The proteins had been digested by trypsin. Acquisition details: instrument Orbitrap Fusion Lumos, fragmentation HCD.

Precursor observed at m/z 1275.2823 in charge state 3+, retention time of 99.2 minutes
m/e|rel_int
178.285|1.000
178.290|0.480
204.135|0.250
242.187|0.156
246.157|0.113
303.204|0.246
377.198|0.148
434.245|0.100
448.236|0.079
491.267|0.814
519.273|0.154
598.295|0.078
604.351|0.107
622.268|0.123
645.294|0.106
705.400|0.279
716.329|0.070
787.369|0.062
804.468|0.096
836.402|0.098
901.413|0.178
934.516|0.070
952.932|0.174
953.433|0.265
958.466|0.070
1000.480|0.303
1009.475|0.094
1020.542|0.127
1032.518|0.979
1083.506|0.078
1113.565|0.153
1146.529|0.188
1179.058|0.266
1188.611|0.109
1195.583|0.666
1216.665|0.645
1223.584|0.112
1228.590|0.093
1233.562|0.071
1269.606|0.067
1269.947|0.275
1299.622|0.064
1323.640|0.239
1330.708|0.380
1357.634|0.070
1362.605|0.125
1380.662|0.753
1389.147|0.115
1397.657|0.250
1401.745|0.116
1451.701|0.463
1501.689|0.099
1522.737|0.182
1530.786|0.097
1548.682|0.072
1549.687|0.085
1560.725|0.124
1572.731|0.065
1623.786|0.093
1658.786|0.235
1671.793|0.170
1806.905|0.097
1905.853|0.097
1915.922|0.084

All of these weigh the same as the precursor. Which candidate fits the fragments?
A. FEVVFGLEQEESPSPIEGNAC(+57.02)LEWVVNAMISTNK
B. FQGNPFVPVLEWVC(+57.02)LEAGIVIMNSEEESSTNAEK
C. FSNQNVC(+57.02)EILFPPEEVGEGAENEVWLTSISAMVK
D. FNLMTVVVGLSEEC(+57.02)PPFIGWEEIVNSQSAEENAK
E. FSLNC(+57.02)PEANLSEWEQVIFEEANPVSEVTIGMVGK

Candidate E.

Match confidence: high
Labelled peaks: 204.135 y2, 303.204 y3, 434.245 y4, 491.267 y5, 604.351 y6, 705.400 y7, 804.468 y8, 1020.542 y10, 1216.665 y12, 1330.708 y13, 1401.745 y14, 1530.786 y15, 1806.905 y17, 622.268 b5, 1146.529 b10, 1233.562 b11, 1362.605 b12, 1548.682 b13, 1269.606 p-NH3 3+, 1269.947 p-NH3 3+ M+1, 1549.687 b13 M+1
Further peaks fit a co-eluting peptide: AEVMDVANAVLDGTDAVMLSAETAAGQYPSETVAAMAR, charge 3, m/z 1275.94; its peaks: 246.157 y2, 377.198 y3, 448.236 y4, 519.273 y5, 645.294 b6, 716.329 b7, 901.413 b9, 1000.480 b10, 1032.518 y10, 1113.565 b11, 1195.583 y11, 1228.590 b12, 1323.640 y12, 1380.662 y13, 1451.701 y14, 1501.689 b15, 1522.737 y15, 1572.731 b16, 1623.786 y16, 1671.793 b17, 1915.922 b19